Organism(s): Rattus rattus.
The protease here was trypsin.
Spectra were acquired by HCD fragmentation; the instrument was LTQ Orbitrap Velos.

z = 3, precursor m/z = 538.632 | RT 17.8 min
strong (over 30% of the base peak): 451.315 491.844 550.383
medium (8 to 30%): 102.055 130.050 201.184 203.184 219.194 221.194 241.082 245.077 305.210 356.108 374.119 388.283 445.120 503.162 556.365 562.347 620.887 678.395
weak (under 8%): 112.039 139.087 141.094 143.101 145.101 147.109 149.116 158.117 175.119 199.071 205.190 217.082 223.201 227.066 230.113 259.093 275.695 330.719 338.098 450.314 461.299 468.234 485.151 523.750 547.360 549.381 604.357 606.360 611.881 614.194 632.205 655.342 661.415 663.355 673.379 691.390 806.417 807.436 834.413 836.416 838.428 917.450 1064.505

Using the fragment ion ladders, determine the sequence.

With a charge of 3+, the precursor at m/z 538.632 amounts to 1612.874 Da as a neutral molecule.

Here is the b series, read from the N-terminus and starting from a proton (1.007):
b1 130.050: +129.043 = possibly E
b2 259.093: +129.043 = E
b3 374.119: +115.026 = D
b4 503.162: +129.043 = E
b5 632.205: +129.043 = E
b6 1064.505: +432.300 = K(+304.21)
Taking water and the last b ion from MH+ leaves 531.37 = a gap (could be K(+304.21) + V, in either order)

That gives {129.043}EDEEK(+304.21){531.37}; these steps do not settle the rest.

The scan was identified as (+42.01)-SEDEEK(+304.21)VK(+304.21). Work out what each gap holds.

(+42.01)-S weighs 129.043, for the gap of 129.043.
VK(+304.21) weighs 531.369, for the gap of 531.37.
Total: 1612.877 Da calculated, 1612.874 Da from the precursor.

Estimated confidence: 99%
Interpreted peaks:
102.055	a1
130.050	b1
217.082	internal-ED-CO
227.066	internal-ED-H2O
241.082	b2-H2O
245.077	internal-ED
259.093	b2
275.695	y2++
305.210	whole tag
356.108	b3-H2O
374.119	b3
451.315	y1
485.151	b4-H2O
491.844	y3++
503.162	b4
523.750	b6-H2O++
547.360	y4-H2O++
550.383	y2
556.365	y4++
562.347	internal-EK(+304.21)
611.881	y5-H2O++
614.194	b5-H2O
620.887	y5++
632.205	b5
661.415	internal-EK(+304.21)V
673.379	internal-EEK(+304.21)-H2O
678.395	y6++
691.390	internal-EEK(+304.21)
806.417	internal-DEEK(+304.21)
807.436	prec++
1064.505	b6